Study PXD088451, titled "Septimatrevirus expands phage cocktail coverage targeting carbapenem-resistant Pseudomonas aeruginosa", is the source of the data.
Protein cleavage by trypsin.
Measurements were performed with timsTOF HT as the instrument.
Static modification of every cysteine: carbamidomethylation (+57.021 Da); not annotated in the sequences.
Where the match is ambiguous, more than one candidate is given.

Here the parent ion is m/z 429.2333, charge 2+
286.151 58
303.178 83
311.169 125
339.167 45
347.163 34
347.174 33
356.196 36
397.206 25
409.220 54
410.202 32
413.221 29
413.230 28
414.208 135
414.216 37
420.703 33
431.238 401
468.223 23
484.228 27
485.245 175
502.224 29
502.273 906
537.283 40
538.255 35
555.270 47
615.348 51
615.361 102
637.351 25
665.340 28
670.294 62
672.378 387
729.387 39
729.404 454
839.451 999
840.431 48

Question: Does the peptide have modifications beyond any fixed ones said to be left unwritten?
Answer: No.

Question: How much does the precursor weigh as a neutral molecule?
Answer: It is 856.452 Da, since (m/z − 1.00728) × 2 gives that value.

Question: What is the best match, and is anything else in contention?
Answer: QGGLAQQR
Match probability: 0.99

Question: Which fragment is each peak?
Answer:
y2: 303.178
y3: 431.238
y4: 502.273
y5: 615.361
y6: 672.378
y7: 729.404
b4: 356.196
y2-NH3: 286.151
y3-H2O: 413.230
y3-NH3: 414.208
y4-NH3: 485.245
b4-NH3: 339.167
b5-H2O: 409.220
b5-NH3: 410.202
b6-H2O: 537.283
b7-H2O: 665.340

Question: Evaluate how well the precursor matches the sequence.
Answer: The m/z should be 429.2330 in theory, so the error is +0.6 ppm.

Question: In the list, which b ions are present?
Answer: b4.

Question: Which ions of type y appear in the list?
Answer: y2, y3, y4, y5, y6 and y7.

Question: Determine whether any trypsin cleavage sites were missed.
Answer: None were missed.